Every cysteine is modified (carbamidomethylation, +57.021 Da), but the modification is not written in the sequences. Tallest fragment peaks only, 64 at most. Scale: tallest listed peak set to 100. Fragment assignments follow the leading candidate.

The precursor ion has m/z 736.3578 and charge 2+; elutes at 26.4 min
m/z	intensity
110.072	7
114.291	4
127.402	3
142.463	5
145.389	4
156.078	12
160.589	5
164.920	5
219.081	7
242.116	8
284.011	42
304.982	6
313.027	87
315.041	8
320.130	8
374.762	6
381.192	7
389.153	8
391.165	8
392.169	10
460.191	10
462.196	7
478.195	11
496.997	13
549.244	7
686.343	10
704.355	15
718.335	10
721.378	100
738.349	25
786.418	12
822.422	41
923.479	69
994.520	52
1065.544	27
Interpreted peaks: 721.378 is y7+; 923.479 is y9+; 994.520 is y10+; 822.422 is y8+; 1065.544 is y11+; 704.355 is y7-NH3+; 156.078 is y1+; 478.195 is b5+; 460.191 is b5-H2O+; 391.165 is int. TM(ox)AA; 242.116 is b3-H2O+; 320.130 is int. TM(ox)A; 389.153 is b4-H2O+; 549.244 is b6+; 381.192 is y4+; 219.081 is int. M(ox)A; 110.072 is H immonium
Likeliest peptide: ASTM(ox)AATTPSRPAGH [0.99]
PTMs: oxidation on M4 | Elemental formula: C59H98N20O22S | Calculated monoisotopic mass: 1470.6885 Da | Explained intensity: 60% | Backbone bonds with an ion: 7 of 14 | Source protein: Protein CIMAP1D (CIMAP1D, Q3SX64) | Organism: Homo sapiens | Residues whose order the peaks leave open: A1-M4, P9-R11, P12-G14

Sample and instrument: Sample: Homo sapiens. Fragmented using HCD.